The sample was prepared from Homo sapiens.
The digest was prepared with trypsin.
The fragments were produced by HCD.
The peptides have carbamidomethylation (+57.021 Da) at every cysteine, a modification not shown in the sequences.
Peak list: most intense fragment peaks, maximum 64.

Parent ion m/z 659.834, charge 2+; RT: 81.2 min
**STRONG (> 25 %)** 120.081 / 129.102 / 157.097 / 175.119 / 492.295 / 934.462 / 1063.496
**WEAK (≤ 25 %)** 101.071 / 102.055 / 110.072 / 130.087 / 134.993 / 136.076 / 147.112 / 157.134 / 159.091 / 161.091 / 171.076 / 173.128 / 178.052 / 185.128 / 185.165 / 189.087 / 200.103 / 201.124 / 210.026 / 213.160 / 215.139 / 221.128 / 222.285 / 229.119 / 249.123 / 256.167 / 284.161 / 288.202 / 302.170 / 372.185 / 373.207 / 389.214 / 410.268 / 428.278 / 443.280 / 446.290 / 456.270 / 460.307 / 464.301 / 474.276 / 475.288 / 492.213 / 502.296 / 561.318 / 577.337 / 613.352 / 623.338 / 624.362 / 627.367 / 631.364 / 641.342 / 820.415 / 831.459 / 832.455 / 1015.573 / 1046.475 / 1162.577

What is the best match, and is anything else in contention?
(carb)-LVENCVCLLR
Chance of being right: 99%

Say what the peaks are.
175.119 → y1+
288.202 → y2+
561.318 → y4+
820.415 → y6+
934.462 → y7+
1063.496 → y8+
1162.577 → y9+
157.097 → b1+
256.167 → b2+
1046.475 → y8-NH3+
129.102 → a1+
102.055 → immonium E

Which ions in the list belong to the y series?
y1, y2, y4, y6, y7, y8 and y9.

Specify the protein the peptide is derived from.
Catenin delta-1 (CTNND1, O60716), residues 575 to 584.